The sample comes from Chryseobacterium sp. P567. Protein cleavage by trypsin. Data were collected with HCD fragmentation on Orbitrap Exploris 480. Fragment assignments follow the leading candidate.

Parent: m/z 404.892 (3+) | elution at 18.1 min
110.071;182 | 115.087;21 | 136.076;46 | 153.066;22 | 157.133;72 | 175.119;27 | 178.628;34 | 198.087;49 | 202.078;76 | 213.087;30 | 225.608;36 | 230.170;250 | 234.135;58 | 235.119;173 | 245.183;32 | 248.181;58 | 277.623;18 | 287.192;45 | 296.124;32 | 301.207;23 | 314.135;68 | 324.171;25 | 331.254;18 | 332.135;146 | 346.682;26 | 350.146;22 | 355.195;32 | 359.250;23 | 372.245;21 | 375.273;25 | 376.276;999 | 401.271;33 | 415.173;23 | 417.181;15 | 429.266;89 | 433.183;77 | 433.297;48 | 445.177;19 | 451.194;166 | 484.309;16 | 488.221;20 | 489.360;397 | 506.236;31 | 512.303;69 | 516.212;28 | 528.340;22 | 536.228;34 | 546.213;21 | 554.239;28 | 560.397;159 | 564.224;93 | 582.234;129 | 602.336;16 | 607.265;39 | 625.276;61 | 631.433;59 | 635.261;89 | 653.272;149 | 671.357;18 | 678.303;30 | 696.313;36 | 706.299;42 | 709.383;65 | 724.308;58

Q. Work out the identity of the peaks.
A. {"y1": 376.276, "y2": 489.360, "y2^2": 245.183, "y3": 560.397, "y4": 631.433, "b2": 235.119, "b3": 350.146, "b4": 451.194, "b5": 582.234, "b6": 653.272, "b7": 724.308, "y1-17": 359.250, "b3-18": 332.135, "b4-18": 433.183, "b5-18": 564.224, "b6-18": 635.261, "b7-18": 706.299, "a5": 554.239, "a6": 625.276, "a7": 696.313, "int. PD": 213.087, "int. PDT-18": 296.124, "int. PDT": 314.135, "int. PDTM": 445.177, "int. PDTMA": 516.212, "imm H": 110.071, "tag ion": 230.170}

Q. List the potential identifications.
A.
1. HPDTMAAIK[TMT6plex] 99%

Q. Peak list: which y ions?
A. y1, y2, y3 and y4.